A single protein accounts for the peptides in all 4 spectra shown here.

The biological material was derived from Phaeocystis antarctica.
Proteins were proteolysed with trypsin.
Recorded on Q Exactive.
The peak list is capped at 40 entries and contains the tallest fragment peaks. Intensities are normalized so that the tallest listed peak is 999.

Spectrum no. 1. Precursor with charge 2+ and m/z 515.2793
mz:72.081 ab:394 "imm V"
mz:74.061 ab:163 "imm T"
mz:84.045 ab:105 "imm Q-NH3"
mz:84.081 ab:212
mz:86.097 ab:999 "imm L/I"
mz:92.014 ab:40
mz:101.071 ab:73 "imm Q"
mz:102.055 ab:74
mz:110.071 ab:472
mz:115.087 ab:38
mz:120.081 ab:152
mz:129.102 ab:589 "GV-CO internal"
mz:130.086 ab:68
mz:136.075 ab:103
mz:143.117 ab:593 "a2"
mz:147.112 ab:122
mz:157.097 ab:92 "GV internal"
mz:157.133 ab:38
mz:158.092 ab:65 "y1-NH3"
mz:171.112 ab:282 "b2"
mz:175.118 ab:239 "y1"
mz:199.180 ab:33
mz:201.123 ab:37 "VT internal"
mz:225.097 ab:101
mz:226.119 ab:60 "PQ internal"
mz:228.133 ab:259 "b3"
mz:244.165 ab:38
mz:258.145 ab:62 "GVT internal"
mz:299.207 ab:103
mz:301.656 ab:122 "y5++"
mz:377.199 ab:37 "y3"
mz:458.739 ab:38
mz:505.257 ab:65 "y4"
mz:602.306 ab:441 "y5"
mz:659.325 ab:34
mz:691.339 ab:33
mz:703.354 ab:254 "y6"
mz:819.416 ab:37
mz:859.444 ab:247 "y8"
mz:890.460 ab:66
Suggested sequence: GLGVTPQMAR
Probability: 99%
Alternatives: none close

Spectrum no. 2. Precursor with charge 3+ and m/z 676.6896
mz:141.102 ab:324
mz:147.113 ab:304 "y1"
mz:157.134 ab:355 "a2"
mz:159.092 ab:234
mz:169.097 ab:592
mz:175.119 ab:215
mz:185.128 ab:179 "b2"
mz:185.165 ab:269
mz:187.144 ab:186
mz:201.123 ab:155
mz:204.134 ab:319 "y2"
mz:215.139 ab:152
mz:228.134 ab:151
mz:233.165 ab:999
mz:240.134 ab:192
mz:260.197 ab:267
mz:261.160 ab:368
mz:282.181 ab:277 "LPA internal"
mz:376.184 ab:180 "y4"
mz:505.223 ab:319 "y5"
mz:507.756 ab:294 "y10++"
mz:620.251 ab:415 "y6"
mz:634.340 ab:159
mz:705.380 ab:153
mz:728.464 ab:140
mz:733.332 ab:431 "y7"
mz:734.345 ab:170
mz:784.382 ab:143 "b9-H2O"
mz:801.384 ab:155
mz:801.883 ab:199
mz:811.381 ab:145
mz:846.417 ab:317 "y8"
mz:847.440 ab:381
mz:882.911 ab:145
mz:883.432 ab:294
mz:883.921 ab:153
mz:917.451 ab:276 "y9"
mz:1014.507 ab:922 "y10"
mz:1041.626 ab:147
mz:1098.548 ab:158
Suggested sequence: ALSTEGVGSVLPAILDEGDGK
Probability: 99%
Alternatives: none close

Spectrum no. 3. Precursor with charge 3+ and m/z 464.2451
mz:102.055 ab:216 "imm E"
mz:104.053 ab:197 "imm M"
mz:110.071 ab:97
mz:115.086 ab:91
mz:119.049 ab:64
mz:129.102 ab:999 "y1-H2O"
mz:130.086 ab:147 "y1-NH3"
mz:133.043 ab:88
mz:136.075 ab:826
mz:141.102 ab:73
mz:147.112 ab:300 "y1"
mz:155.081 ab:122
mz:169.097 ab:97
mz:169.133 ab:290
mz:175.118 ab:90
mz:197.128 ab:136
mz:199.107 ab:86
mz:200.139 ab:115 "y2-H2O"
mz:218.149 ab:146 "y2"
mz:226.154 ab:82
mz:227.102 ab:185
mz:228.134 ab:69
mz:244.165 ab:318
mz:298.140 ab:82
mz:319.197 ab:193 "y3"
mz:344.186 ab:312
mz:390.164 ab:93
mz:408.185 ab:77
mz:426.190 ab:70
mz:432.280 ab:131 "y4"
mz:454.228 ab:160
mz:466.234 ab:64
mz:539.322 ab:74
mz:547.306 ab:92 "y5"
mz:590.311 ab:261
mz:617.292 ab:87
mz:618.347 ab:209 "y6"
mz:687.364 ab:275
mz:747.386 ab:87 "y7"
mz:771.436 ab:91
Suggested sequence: MKPVSTEADLTAK
Probability: 99%
Alternatives: none close

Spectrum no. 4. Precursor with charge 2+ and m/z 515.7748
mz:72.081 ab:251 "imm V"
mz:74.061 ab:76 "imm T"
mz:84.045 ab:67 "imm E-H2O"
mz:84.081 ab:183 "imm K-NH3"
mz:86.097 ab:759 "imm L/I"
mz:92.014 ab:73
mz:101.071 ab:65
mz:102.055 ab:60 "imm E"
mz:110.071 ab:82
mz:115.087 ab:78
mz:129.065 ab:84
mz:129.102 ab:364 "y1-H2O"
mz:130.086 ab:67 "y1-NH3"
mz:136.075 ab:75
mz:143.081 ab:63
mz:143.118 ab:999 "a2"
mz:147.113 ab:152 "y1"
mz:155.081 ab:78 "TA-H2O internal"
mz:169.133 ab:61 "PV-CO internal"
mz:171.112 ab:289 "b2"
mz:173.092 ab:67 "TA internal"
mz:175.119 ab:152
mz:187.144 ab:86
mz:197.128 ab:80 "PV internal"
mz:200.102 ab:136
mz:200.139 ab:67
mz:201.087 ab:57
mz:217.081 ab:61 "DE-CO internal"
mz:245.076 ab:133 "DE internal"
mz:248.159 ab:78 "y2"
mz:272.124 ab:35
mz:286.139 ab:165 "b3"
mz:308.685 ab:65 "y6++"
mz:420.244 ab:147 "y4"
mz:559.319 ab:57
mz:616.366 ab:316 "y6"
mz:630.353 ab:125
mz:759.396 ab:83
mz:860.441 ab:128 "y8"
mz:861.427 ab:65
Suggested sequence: GLDEPVTATK
Probability: 99%
Alternatives: none close

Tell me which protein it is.
ABC transporter domain-containing protein (PANT1444_LOCUS2853, A0A7S0E382).

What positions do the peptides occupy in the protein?
MKPVSTEADLTAK (110-122), ALSTEGVGSVLPAILDEGDGK (127-147), GLDEPVTATK (259-268), GLGVTPQMAR (518-527).

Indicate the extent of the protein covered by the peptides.
That is 54 of 1064 residues, so 5%.